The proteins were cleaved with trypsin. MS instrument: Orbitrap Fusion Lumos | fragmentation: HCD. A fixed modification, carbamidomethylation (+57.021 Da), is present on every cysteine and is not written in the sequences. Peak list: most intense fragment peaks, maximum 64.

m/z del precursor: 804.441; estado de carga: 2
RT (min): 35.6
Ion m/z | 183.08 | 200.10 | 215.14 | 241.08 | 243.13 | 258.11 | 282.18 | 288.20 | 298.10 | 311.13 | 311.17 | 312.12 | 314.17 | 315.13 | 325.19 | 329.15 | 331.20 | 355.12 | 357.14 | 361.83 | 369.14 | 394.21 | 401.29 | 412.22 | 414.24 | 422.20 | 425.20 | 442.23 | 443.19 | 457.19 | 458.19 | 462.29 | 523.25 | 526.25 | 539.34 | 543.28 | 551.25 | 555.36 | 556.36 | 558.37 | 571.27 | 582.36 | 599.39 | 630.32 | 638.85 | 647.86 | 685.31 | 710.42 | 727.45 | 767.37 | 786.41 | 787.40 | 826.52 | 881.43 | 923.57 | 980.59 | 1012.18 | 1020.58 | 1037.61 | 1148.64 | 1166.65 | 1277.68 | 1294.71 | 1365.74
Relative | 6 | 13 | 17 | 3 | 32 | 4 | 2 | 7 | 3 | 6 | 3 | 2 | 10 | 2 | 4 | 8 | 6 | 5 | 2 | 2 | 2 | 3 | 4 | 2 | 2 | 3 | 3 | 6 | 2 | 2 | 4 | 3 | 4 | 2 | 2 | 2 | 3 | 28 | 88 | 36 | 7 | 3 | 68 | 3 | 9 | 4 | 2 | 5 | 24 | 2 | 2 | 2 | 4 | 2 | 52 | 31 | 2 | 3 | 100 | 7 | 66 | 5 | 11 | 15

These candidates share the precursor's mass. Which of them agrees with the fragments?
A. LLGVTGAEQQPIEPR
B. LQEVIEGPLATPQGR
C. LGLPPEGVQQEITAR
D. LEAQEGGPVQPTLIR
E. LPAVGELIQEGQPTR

D

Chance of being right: 99%
What each peak is:
ion	m/z
int(AQ)	200.10
a2	215.14
b2	243.13
int(QE)	258.11
y2	288.20
int(EAQ-H2O)	311.13
int(GGPV)	311.17
b3	314.17
int(QEG)	315.13
int(PVQ)	325.19
int(EAQ)	329.15
y3	401.29
a4	414.24
b4-NH3	425.20
b4	442.23
int(EAQE)	458.19
y8^2+	462.29
b5	571.27
y5-NH3	582.36
y5	599.39
y12-H2O^2+	638.85
y12^2+	647.86
b7	685.31
y6-NH3	710.42
y6	727.45
y7	826.52
b9	881.43
y8	923.57
y9	980.59
y10-NH3	1020.58
y10	1037.61
y11-H2O	1148.64
y11	1166.65
y12-NH3	1277.68
y12	1294.71
y13	1365.74